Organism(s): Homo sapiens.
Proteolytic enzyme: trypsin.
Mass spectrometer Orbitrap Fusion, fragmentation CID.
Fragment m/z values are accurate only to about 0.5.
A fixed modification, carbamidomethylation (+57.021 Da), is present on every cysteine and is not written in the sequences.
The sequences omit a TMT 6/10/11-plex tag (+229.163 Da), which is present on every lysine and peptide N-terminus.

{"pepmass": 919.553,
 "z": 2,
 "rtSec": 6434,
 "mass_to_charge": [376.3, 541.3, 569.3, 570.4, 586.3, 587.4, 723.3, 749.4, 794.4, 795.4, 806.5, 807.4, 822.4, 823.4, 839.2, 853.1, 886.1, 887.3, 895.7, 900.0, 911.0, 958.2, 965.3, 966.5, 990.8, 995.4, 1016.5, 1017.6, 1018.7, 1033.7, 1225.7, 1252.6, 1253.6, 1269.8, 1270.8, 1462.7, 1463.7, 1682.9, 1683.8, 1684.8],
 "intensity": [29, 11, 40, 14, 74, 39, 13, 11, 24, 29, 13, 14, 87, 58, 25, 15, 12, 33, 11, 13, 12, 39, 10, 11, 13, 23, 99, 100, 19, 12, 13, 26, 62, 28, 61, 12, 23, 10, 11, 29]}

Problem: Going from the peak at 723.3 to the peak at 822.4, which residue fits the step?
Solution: The interval measures 99.1 and matches valine (V), residue mass 99.1.

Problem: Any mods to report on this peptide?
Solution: No, none.

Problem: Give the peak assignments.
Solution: {"y1": 376.3, "a4": 541.3, "b4": 569.3, "b4 isotope": 570.4, "y3": 586.3, "b6": 723.3, "y4": 749.4, "a7": 794.4, "y5": 806.5, "b7": 822.4, "b7 isotope": 823.4, "y7": 1016.5, "b11": 1252.6, "y10": 1269.8, "b13": 1462.7}

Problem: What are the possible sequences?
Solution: GGPQPGVPLGYPIK, near certain, 99%

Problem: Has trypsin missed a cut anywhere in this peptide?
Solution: No missed sites.

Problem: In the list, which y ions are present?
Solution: y1, y3, y4, y5, y7 and y10.